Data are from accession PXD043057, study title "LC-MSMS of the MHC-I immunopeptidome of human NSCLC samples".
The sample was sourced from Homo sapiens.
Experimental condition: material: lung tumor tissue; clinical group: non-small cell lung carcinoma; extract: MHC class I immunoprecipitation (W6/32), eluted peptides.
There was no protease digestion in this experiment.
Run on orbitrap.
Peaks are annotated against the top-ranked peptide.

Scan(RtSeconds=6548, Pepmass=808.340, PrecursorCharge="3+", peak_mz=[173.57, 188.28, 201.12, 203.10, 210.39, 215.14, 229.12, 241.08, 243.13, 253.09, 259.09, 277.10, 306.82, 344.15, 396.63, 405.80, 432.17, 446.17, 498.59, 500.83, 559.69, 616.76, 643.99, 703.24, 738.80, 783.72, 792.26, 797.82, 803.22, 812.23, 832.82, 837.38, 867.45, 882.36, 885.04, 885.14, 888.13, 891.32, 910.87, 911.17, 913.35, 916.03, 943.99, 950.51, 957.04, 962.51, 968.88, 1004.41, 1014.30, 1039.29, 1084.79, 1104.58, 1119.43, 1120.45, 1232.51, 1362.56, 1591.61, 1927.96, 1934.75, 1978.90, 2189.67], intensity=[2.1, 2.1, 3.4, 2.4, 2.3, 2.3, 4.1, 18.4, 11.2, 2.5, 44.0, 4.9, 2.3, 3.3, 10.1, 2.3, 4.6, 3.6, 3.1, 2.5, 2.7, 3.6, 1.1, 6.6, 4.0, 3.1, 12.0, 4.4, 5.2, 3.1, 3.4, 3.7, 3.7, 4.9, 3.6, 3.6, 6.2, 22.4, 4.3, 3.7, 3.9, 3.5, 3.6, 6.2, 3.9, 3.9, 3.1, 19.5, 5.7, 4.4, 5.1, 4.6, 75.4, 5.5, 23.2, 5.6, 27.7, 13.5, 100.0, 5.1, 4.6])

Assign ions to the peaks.
277.10 [y2 +EE], 253.09 [b2 +HD], 792.26 [b7], 396.63 [b7²⁺], 891.32 [b8 +V], 446.17 [b8²⁺], 1004.41 [b9 +I], 1119.43 [b10 +D], 1232.51 [b11 +I], 616.76 [b11²⁺], 738.80 [b13²⁺ +ED], 1591.61 [b14 +D], 1934.75 [b17 +LDD], 259.09 [y2-H2O], 201.12 [int ID-CO], 215.14 [int IE-CO], 229.12 [int ID], 243.13 [int IE], 344.15 [int DDL]

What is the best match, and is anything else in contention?
HDGHDDDVIDIEDDLDDVIEE (secure)